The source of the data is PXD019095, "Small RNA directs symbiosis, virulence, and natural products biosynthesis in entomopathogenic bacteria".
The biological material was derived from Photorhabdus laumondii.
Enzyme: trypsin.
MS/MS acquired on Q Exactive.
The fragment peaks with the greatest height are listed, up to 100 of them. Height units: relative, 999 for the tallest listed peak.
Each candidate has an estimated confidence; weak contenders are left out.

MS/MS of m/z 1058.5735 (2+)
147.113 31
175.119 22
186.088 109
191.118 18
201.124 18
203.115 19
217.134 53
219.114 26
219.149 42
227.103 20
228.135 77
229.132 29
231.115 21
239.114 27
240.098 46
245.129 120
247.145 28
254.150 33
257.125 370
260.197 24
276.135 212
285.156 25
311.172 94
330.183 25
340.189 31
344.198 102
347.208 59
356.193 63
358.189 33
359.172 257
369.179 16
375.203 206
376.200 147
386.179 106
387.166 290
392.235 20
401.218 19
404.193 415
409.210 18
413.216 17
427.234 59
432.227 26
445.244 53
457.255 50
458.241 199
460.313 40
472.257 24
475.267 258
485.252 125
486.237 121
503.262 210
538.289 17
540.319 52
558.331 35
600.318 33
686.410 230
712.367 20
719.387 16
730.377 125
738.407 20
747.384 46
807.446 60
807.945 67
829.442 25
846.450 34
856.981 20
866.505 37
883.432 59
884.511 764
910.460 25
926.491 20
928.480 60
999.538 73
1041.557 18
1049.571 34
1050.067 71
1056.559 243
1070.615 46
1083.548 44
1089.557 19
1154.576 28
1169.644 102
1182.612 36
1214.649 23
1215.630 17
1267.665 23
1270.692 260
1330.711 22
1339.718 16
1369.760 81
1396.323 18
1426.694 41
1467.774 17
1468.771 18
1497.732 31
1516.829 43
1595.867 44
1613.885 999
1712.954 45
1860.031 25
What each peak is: y1 +K at 147.113 | y2 +L at 260.197 | y4 +LS at 460.313 | y6 +PE at 686.410 | y8 +PT at 884.511 | y9 +D at 999.538 | y10 +G at 1056.559 | y11 +L at 1169.644 | y12 +T at 1270.692 | y13 +V at 1369.760 | y14 +F at 1516.829 | y15 +P at 1613.885 | y15 2+ at 807.446 | y16 +V at 1712.954 | y16 2+ at 856.981 | y17 +F at 1860.031 | b2 +QG at 186.088 | b3 +A at 257.125 | b4 +F at 404.193 | b5 +V at 503.262 | b6 +P at 600.318 | b7 +F at 747.384 | b8 +V at 846.450 | y8-H2O at 866.505 | y15-H2O at 1595.867 | b3-H2O at 239.114 | b3-NH3 at 240.098 | b4-H2O at 386.179 | b4-NH3 at 387.166 | b5-H2O at 485.252 | b5-NH3 at 486.237 | a3 at 229.132 | a4 at 376.200 | a5 at 475.267 | a7 at 719.387 | parent-H2O 2+ at 1049.571 | parent-NH3 2+ at 1050.067 | int(AF-CO) at 191.118 | int(VT) at 201.124 | int(PF-CO) at 217.134 | int(AF) at 219.114 | int(FV-CO) at 219.149 | int(PE) at 227.103 | int(PF) at 245.129 | int(FV) at 247.145 | int(GAF) at 276.135 | int(PEL) at 340.189 | int(FVP) at 344.198 | int(GAFV) at 375.203 | int(PFVT) at 445.244 | int(PTPEL) at 538.289 | int(PFVTL) at 558.331 | y15 2+ iso1 at 807.945
Best candidate: QGAFVPFVTLGDPTPELSLK
Confidence in the match: near certain, 99%
Alternative assignments: nothing close
Intensity explained: 77%; Bond coverage: 15 of 19; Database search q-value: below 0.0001; Measured neutral mass: 2115.132 Da; Residues whose order the peaks leave open: Q1-G2, P13-T14, P15-E16, L17-S18